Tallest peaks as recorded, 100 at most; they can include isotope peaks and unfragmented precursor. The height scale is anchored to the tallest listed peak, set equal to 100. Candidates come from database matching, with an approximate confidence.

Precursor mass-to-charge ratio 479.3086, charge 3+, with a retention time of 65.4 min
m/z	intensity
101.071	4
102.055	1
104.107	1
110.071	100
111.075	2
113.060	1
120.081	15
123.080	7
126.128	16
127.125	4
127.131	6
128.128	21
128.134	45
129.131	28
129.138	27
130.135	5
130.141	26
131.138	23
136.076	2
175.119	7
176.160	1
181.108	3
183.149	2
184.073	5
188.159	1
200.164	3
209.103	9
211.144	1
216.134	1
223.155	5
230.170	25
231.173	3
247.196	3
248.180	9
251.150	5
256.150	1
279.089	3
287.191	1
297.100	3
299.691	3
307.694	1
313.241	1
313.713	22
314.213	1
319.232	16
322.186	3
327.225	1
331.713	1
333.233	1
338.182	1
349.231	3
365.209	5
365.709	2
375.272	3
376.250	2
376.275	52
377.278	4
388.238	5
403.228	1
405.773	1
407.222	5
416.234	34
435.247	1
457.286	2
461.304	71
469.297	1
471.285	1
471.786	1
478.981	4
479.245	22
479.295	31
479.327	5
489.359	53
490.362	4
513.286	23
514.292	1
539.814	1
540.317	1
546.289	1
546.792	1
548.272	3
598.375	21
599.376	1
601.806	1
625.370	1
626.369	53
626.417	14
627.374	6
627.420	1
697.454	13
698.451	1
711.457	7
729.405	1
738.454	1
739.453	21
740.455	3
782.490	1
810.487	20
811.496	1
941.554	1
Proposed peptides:
1) [TMT6plex]-GEPIIAHLK[TMT6plex]	99%
Monoisotopic mass: 1434.8964 Da
Explained intensity: 73%
Bonds covered: 8 of 8
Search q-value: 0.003
Source protein: T-complex protein 1 subunit zeta (PF3D7_0608700, C6KST5)
Organism: Plasmodium falciparum
Neutral mass: 1434.904 Da
Specificity: one end was not made by the enzyme
Stretches of unproven order: none
Peak assignments:
110.07	imm H
489.36	y2
626.37	b4
376.28	y1
128.13	reporter ion
416.23	b2
129.13	reporter ion
129.14	reporter ion
130.14	reporter ion
230.17	whole tag
131.14	reporter ion
513.29	b3
313.71	y3(2+)
598.38	a4
739.45	b5
128.13	reporter ion
810.49	b6
126.13	reporter ion
626.42	y3
697.45	y4
209.10	internal-AH
711.46	a5
127.13	reporter ion
627.37	b4 isotope
223.16	internal-HL-CO
251.15	internal-HL
130.14	reporter ion
388.24	a2
490.36	y2 isotope
127.13	reporter ion
377.28	y1 isotope
740.46	b5 isotope
181.11	internal-AH-CO
349.23	y4(2+)
322.19	internal-IAH
231.17	whole tag isotope
111.08	imm H isotope
183.15	internal-PI-CO
314.21	y3(2+) isotope
211.14	internal-PI
287.19	b1
698.45	y4 isotope
599.38	a4 isotope
102.06	imm E
811.50	b6 isotope
627.42	y3 isotope
405.77	y5(2+)
514.29	b3 isotope

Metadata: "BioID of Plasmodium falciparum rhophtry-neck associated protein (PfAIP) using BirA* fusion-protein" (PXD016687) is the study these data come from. The sample under study is from Plasmodium falciparum. Recorded for this sample: material: schizont-infected erythrocytes; genotype: PfAIP-2xFKBP-GFP with mCherry-FRB-BirA* ligase; extract: streptavidin enrichment of biotinylated proteins; method: TMT labelling, nanoLC-MS/MS Q Exactive Plus, positive DDA; mixed samples: rapalog-treated and untreated. enzyme=trypsin.